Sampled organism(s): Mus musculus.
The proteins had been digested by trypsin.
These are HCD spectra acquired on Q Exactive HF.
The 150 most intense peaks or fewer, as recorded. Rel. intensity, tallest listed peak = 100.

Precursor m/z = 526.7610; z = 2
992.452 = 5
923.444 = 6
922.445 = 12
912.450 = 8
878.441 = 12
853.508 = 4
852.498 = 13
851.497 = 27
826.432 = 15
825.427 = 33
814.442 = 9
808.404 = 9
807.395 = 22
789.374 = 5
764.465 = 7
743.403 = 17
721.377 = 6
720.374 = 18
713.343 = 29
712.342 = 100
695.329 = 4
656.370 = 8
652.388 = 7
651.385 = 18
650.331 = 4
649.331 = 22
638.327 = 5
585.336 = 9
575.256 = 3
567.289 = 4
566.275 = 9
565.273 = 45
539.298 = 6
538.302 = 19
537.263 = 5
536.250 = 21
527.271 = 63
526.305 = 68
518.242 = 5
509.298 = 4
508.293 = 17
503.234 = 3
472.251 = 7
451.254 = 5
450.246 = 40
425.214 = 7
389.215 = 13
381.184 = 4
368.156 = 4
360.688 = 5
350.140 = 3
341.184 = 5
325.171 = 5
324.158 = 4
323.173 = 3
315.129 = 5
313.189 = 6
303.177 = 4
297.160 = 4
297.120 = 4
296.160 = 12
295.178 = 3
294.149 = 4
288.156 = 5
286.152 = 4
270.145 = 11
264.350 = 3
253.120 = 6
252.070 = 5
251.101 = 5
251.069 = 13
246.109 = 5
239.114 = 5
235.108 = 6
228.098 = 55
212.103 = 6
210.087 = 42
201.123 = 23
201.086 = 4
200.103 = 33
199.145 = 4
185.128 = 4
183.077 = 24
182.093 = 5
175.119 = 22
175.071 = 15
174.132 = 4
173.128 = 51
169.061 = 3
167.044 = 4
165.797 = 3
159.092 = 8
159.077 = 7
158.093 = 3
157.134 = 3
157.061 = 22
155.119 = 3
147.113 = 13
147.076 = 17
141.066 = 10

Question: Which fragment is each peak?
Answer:
- y1+, 175.119
- y2+, 303.177
- y3+, 450.246
- y4+, 565.273
- y5+, 712.342
- y6+, 825.427
- y7+, 912.450
- b1+, 141.066
- b2+, 228.098
- b3+, 341.184
- y1-NH3+, 158.093
- y2-NH3+, 286.152
- b2-H2O+, 210.087
- b3-H2O+, 323.173
- b3-NH3+, 324.158
- a2+, 200.103
- a3+, 313.189
- int(SL-CO), 173.128
- int(SL), 201.123
- int(SL-CO) isotope, 174.132
- y3+ isotope, 451.254
- y4+ isotope, 566.275
- y5+ isotope, 713.343
- y6+ isotope, 826.432

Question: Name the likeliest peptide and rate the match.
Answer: {"(+26)-NSLFDFQR": "90%"}

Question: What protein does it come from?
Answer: Fibrinogen alpha chain (Fga, E9PV24), residues 91 to 98.